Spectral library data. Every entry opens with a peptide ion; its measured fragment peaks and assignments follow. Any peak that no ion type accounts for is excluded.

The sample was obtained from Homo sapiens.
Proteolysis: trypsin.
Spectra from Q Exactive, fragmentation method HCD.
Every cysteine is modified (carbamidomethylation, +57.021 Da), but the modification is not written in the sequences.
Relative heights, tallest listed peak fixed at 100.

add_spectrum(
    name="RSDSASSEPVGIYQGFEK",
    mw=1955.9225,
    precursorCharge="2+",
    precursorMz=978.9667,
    mz=[120.081, 129.102, 130.086, 136.075, 147.112, 258.144, 276.155, 292.129, 349.150, 359.167, 423.223, 480.244, 517.234, 537.246, 590.291, 591.277, 593.787, 604.266, 608.302, 691.300, 767.857, 771.365, 792.346, 803.316, 820.340, 884.446, 917.393, 941.470, 969.960, 970.455, 988.464, 1016.461, 1040.538, 1073.483, 1137.590, 1158.572, 1186.566, 1321.635, 1349.632, 1449.694, 1477.686, 1534.712, 1598.761, 1653.782, 1681.773, 1810.819],
    intensity=[6, 17, 12, 14, 23, 20, 19, 11, 10, 36, 19, 68, 7, 15, 8, 16, 6, 7, 22, 11, 19, 74, 16, 6, 100, 7, 5, 42, 37, 57, 22, 53, 6, 44, 57, 41, 90, 18, 53, 14, 47, 19, 17, 10, 21, 16],
    annotation=["imm(F)", "y(1)-H2O", "y(1)-NH3", "imm(Y)", "y(1)", "y(2)-H2O", "y(2)", "internal-YQ", "internal-YQG", "b(3)", "y(3)", "y(4)", "b(5)", "b(11)^2", "y(5)-H2O", "y(5)-NH3", "b(12)^2", "b(6)", "y(5)", "b(7)", "b(15)^2", "y(6)", "a(8)", "b(8)-NH3", "b(8)", "y(7)", "b(9)", "y(8)", "precursor-H2O^2", "precursor-NH3^2", "a(10)", "b(10)", "y(9)", "b(11)", "y(10)", "a(12)", "b(12)", "a(13)", "b(13)", "a(14)", "b(14)", "b(15)", "y(15)", "a(16)", "b(16)", "b(17)"]
)
Chance of being right: 99%

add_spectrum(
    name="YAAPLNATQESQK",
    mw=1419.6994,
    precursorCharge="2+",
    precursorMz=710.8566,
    mz=[129.102, 130.086, 136.075, 141.102, 147.112, 169.096, 173.092, 183.149, 207.113, 211.144, 235.107, 258.144, 306.144, 325.186, 362.202, 396.224, 491.243, 549.774, 558.287, 585.296, 593.804, 619.301, 720.351, 791.389, 905.430, 1018.514, 1115.566, 1186.602],
    intensity=[25, 5, 36, 8, 15, 12, 6, 43, 43, 23, 100, 4, 15, 13, 11, 5, 5, 11, 69, 4, 17, 14, 27, 25, 82, 38, 87, 15],
    annotation=["y(1)-H2O", "y(1)-NH3", "imm(Y)", "internal-AP-CO", "y(1)", "internal-AP", "internal-AT", "internal-PL-CO", "a(2)", "internal-PL", "b(2)", "y(2)-NH3", "b(3)", "internal-PLN", "y(3)", "internal-APLN", "y(4)", "y(10)-NH3^2", "y(10)^2", "y(11)-NH3^2", "y(11)^2", "y(5)", "y(6)", "y(7)", "y(8)", "y(9)", "y(10)", "y(11)"]
)
Chance of being right: 99%

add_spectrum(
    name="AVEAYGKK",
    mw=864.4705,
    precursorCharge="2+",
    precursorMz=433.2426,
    mz=[102.055, 129.102, 130.086, 136.075, 143.118, 147.113, 171.113, 186.123, 201.086, 201.123, 229.118, 257.197, 275.207, 300.155, 332.228, 339.184, 349.187, 397.723, 495.292, 566.328, 677.360, 695.370, 794.436],
    intensity=[2, 60, 14, 11, 100, 15, 37, 21, 3, 3, 5, 2, 5, 6, 12, 14, 9, 5, 16, 29, 16, 80, 5],
    annotation=["imm(E)", "y(1)-H2O", "y(1)-NH3", "imm(Y)", "a(2)", "y(1)", "b(2)", "internal-GK", "internal-EA", "internal-VE-CO", "internal-VE", "y(2)-H2O", "y(2)", "b(3)", "y(3)", "y(6)-H2O^2", "internal-YGK", "y(7)^2", "y(4)", "y(5)", "y(6)-H2O", "y(6)", "y(7)"]
)
Chance of being right: 99%